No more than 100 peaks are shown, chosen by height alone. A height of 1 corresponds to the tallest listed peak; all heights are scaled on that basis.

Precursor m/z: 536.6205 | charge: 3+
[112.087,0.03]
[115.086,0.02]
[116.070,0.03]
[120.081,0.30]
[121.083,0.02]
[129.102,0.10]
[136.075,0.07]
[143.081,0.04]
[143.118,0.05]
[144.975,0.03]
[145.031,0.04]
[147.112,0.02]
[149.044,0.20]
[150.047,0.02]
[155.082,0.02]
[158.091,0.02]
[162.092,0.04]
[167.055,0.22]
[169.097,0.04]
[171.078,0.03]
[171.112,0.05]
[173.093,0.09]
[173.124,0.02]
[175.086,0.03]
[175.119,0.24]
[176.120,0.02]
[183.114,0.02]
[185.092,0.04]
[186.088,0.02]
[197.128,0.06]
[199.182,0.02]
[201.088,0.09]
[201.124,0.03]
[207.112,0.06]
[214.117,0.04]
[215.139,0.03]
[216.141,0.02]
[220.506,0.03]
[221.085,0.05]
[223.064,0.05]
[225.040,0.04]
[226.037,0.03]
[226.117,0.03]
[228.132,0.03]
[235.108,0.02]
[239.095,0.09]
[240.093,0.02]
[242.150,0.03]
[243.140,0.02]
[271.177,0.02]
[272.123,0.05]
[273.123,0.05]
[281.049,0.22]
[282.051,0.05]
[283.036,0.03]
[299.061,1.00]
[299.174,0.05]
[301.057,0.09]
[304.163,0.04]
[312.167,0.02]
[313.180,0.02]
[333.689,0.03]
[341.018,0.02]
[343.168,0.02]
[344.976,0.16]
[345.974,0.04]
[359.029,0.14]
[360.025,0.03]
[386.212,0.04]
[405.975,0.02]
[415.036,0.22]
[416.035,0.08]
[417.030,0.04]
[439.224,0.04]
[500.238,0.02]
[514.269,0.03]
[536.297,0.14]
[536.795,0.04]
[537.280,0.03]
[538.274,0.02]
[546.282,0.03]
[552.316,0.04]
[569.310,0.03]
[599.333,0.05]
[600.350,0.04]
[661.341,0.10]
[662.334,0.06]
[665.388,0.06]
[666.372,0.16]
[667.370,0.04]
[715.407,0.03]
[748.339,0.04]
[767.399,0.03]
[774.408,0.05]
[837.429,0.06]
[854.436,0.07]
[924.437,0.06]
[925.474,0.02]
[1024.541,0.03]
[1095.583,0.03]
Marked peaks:
m/z 175.119: y1+ +R
m/z 569.310: y5+
m/z 666.372: y6+ +P
m/z 333.689: y6++
m/z 767.399: y7+ +T
m/z 854.436: y8+ +S
m/z 1024.541: y10+ +GL
m/z 1095.583: y11+ +A
m/z 201.088: b2+ +AE
m/z 272.123: b3+ +A
m/z 343.168: b4+ +A
m/z 158.091: y1-NH3+
m/z 837.429: y8-NH3+
m/z 173.093: a2+
m/z 112.087: Imm-R-NH3
m/z 176.120: y1+ 13C
m/z 667.370: y6+ 13C
Top hit: AEAAAVAGLSTPGSLHR, probability 0.99
PTMs: none
Calculated mass: 1606.8427 Da
Error: -1.9 ppm
Bonds covered: 10 of 16
From protein: Arf-GAP with GTPase, ANK repeat and PH domain-containing protein 2 (Agap2, Q3UHD9)
Residues: 619-635
Neutral mass: 1606.840 Da

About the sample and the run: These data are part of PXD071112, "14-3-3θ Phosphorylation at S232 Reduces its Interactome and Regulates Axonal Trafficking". Sample source (organism): Mus musculus. Sample conditions: material: cerebral cortex; genotype: 14-3-3θ S232A knock-in; sex: male; time: 3 months of age; extract: anti-14-3-3θ immunoprecipitation. The peptides result from digestion with trypsin. Recorded with HCD fragmentation (instrument: LTQ Orbitrap Velos).